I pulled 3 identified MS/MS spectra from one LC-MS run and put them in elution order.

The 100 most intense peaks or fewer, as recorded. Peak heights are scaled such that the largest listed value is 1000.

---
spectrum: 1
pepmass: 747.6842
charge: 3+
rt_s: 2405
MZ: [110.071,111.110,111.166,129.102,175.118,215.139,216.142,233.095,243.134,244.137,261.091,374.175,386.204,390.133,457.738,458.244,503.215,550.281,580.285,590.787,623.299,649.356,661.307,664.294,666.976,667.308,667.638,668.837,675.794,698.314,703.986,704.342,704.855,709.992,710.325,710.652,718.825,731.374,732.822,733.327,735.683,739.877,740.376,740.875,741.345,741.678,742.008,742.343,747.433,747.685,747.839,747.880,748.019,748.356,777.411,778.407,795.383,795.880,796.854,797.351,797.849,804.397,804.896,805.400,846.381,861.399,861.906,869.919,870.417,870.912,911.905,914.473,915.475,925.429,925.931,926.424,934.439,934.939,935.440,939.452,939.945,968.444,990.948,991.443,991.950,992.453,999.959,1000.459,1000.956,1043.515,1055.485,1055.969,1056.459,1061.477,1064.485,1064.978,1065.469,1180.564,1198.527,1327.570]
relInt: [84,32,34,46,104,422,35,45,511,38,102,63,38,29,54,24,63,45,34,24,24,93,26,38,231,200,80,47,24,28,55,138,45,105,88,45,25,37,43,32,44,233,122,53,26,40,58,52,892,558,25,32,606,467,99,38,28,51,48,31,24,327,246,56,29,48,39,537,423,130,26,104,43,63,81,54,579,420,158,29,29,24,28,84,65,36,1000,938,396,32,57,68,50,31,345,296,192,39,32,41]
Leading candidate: LEMEMEAARHEHQVMLMR (0.99)
Stretches of unproven order: none
Peaks accounted for:
- imm H, 110.07
- y1, 175.12
- a2, 215.14
- a2 isotope, 216.14
- internal EM-28, 233.10
- b2, 243.13
- b2 isotope, 244.14
- internal EM, 261.09
- b3, 374.18
- internal EME, 390.13
- y7^2+, 457.74
- y7^2+ isotope, 458.24
- b4, 503.22
- y4, 550.28
- y9^2+, 590.79
- y15^3+, 623.30
- y5, 649.36
- b11^2+, 664.29
- y16^3+, 666.98
- y16^3+ isotope, 667.31
- y16^3+ 2nd isotope, 667.64
- y10^2+, 668.84
- y17^3+, 709.99
- y17^3+ isotope, 710.33
- y12-17^2+, 731.37
- b12^2+, 732.82
- b12^2+ isotope, 733.33
- y12^2+, 739.88
- y12^2+ isotope, 740.38
- y12^2+ 2nd isotope, 740.88
- precursor-18^3+, 741.68
- precursor-18^3+ isotope, 742.01
- precursor-18^3+ 2nd isotope, 742.34
- precursor^3+, 747.69
- precursor^3+ isotope, 748.02
- precursor^3+ 2nd isotope, 748.36
- y6, 777.41
- y6 isotope, 778.41
- y13-18^2+, 795.38
- y13-17^2+, 795.88
- b13^2+, 796.85
- b13^2+ isotope, 797.35
- b13^2+ 2nd isotope, 797.85
- y13^2+, 804.40
- y13^2+ isotope, 804.90
- y13^2+ 2nd isotope, 805.40
- b14^2+, 846.38
- y14-17^2+, 861.40
- y14-17^2+ isotope, 861.91
- y14^2+, 869.92
- y14^2+ isotope, 870.42
- y14^2+ 2nd isotope, 870.91
- b15^2+, 911.91
- y7, 914.47
- y7 isotope, 915.48
- y15-18^2+, 925.43
- y15-17^2+, 925.93
- y15-17^2+ isotope, 926.42
- y15^2+, 934.44
- y15^2+ isotope, 934.94
- y15^2+ 2nd isotope, 935.44
- b16^2+, 968.44
- y16-18^2+, 990.95
- y16-17^2+, 991.44
- y16-17^2+ isotope, 991.95
- y16-17^2+ 2nd isotope, 992.45
- y16^2+, 999.96
- y16^2+ isotope, 1000.46
- y16^2+ 2nd isotope, 1000.96
- y8, 1043.52
- y17-18^2+, 1055.49
- y17-17^2+, 1055.97
- b9, 1061.48
- y17^2+, 1064.49
- y17^2+ isotope, 1064.98
- y9, 1180.56
- b10, 1198.53
- b11, 1327.57

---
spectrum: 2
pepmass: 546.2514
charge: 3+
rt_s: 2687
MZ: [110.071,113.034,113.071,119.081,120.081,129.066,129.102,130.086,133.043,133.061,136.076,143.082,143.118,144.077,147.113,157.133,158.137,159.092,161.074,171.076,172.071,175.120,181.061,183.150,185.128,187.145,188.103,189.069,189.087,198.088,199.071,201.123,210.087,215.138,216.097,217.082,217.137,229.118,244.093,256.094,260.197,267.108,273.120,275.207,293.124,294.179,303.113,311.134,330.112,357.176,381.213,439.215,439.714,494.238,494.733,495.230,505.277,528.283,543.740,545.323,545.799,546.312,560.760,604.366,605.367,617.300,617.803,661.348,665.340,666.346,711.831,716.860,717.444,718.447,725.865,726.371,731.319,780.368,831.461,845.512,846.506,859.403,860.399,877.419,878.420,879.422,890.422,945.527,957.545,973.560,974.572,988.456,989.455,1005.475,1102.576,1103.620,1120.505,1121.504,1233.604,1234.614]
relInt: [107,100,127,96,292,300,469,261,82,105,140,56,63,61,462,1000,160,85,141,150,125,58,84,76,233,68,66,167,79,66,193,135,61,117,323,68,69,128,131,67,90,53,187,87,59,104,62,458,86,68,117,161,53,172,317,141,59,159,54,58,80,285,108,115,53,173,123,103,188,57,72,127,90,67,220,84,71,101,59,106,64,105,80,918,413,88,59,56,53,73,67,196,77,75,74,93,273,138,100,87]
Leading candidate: TNGMLDQPDHFSFK (0.99)
Stretches of unproven order: T1-N2
Peaks accounted for:
- imm H, 110.07
- imm F, 120.08
- y1-18, 129.10
- y1-17, 130.09
- internal NG-28, 144.08
- y1, 147.11
- internal GM-28, 161.07
- internal NG, 172.07
- a2, 188.10
- internal GM, 189.07
- b2-18, 198.09
- b2-17, 199.07
- internal LD-28, 201.12
- b2, 216.10
- internal LD, 229.12
- internal DQ, 244.09
- b3-17, 256.09
- b3, 273.12
- y2, 294.18
- internal NGM, 303.11
- internal LDQ, 357.18
- y3, 381.21
- y7^2+, 439.22
- y7^2+ isotope, 439.71
- y8-18^2+, 494.24
- y8-17^2+, 494.73
- y4, 528.28
- y9^2+, 560.76
- y10^2+, 617.30
- y10^2+ isotope, 617.80
- y5, 665.34
- y5 isotope, 666.35
- internal PDHFSF, 731.32
- y6, 780.37
- y7-18, 859.40
- y7-18 isotope, 860.40
- y7, 877.42
- y7 isotope, 878.42
- y7 2nd isotope, 879.42
- y8-17, 988.46
- y8-17 isotope, 989.46
- y8, 1005.48
- y9, 1120.51
- y9 isotope, 1121.50
- y10, 1233.60
- y10 isotope, 1234.61

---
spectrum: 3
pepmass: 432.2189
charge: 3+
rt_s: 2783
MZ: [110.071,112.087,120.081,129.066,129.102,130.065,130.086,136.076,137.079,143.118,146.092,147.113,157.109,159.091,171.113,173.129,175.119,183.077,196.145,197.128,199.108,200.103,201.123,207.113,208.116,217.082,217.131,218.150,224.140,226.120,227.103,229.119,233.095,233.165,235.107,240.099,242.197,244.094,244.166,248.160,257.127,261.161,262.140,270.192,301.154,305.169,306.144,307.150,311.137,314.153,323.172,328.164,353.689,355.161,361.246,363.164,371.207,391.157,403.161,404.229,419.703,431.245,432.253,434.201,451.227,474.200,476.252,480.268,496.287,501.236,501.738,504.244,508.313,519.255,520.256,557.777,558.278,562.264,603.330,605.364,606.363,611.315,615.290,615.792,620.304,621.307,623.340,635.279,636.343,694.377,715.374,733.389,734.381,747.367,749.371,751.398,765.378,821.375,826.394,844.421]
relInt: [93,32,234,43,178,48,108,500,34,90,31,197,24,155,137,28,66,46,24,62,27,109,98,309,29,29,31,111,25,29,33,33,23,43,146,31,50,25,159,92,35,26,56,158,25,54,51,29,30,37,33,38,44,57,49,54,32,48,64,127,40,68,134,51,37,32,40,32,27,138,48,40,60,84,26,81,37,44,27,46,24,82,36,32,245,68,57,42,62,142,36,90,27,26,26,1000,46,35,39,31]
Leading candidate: AYAQQLTDWAK (0.99)
Stretches of unproven order: A1-Y2
Peaks accounted for:
- y1-18, 129.10
- y1-17, 130.09
- imm Y, 136.08
- imm Y isotope, 137.08
- y1, 147.11
- imm W, 159.09
- y2-17, 201.12
- a2, 207.11
- a2 isotope, 208.12
- y2, 218.15
- b2, 235.11
- b3, 306.14
- internal AQQ, 328.16
- internal YAQ, 363.16
- internal TDW, 403.16
- y3, 404.23
- b4, 434.20
- internal TDWA, 474.20
- y4, 519.26
- y4 isotope, 520.26
- b5, 562.26
- y5, 620.30
- y5 isotope, 621.31
- y6-18, 715.37
- y6, 733.39
- y7-17, 844.42

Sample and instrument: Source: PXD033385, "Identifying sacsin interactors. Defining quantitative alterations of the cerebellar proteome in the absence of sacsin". Organisms in this study: Homo sapiens and Mus musculus. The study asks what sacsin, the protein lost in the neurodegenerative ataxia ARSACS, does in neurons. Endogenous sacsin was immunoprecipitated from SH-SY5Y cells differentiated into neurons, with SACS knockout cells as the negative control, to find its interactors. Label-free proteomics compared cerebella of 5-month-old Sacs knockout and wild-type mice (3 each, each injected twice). Peptides were produced with trypsin as the protease. Tandem mass spectra were obtained by HCD.